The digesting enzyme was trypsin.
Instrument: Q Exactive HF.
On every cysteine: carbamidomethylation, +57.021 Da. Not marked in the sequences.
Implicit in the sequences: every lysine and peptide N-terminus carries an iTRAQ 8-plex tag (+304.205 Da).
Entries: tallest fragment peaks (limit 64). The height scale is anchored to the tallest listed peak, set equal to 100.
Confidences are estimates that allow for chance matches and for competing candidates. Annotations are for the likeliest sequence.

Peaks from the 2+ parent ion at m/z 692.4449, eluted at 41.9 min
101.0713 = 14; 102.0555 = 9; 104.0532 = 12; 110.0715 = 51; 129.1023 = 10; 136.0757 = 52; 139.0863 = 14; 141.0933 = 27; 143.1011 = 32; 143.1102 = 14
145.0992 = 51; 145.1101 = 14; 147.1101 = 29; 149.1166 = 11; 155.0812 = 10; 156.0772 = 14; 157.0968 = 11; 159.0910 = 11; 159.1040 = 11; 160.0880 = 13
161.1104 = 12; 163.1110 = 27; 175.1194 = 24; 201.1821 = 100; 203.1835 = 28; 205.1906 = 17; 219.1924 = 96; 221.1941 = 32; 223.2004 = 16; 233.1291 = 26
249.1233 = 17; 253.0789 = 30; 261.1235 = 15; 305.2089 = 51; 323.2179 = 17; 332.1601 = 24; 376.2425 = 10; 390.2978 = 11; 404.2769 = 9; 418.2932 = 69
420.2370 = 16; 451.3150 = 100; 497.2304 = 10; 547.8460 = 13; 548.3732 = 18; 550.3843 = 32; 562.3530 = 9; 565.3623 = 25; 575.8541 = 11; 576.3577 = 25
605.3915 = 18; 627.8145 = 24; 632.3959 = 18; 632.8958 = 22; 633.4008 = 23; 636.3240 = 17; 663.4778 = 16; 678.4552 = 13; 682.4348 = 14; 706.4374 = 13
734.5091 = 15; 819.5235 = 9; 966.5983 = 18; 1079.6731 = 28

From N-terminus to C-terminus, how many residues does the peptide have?
7 residues in total.

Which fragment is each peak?
mz,ion
451.3150,y1
548.3732,y2
605.3915,y3
706.4374,y4
819.5235,y5
966.5983,y6
418.2932,b1
565.3623,b2
678.4552,b3
390.2978,a1

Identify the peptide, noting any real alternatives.
#1 IFLTGPK (0.99)